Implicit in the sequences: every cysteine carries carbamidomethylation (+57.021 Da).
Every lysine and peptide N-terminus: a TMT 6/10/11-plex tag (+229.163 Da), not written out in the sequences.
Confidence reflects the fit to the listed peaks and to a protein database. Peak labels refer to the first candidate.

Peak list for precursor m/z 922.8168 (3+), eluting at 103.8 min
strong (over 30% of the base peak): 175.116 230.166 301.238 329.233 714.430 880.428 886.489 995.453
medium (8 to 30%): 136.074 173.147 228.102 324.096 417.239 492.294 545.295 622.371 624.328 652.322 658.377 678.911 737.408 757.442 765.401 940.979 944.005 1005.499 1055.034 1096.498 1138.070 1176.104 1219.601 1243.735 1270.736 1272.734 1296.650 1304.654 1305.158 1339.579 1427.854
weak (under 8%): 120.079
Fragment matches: y1 +R at 175.116, y3 +LE at 417.239, y4 +Q at 545.295, y5 +L at 658.377, y6 +V at 757.442, y7 +E at 886.489, y8 +K at 1243.735, y8^2 at 622.371, y9^2 +L at 678.911, y10 +A at 1427.854, y10^2 at 714.430, y14^2 at 944.005, y17^2 +CLD at 1138.070, y18^2 +Y at 1219.601, b1 +V at 329.233, b2 +Y at 492.294, b3 +C at 652.322, b4 +L at 765.401, b5 +D at 880.428, b6 +D at 995.453, b7 +T at 1096.498, b9 +QD at 1339.579, b12^2 +ALK at 940.979, b13^2 +E at 1005.499, b14^2 +V at 1055.034, a1 at 301.238, a3 at 624.328, a4 at 737.408, int(YC) at 324.096, immonium Y at 136.074, tag ion at 230.166
Top hit: VYCLDDTQDALKEVLQLER, 0.99
Mods: only the fixed ones; Elemental formula: C115[13C]8H202N28[15N]2O39S; Theoretical neutral mass: 2765.4675 Da; Precursor mass error: -14.1 ppm; Share of listed intensity explained: 88%; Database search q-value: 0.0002; From protein: Netrin receptor UNC5C (Unc5c, O08747); Position in protein: 701-719; Taxon: Mus musculus; Order not shown by the fragments: Q8-D9, L17-E18

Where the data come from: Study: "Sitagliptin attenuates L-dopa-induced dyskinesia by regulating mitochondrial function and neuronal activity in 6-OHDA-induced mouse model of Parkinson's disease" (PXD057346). Sample from Mus musculus. Sample conditions: run type: fraction series; material: striatum; mixed conditions: vehicle + L-dopa and sitagliptin + L-dopa; fraction: fraction 03. The proteins had been digested by trypsin. Recorded with HCD fragmentation (instrument: Orbitrap Exploris 240).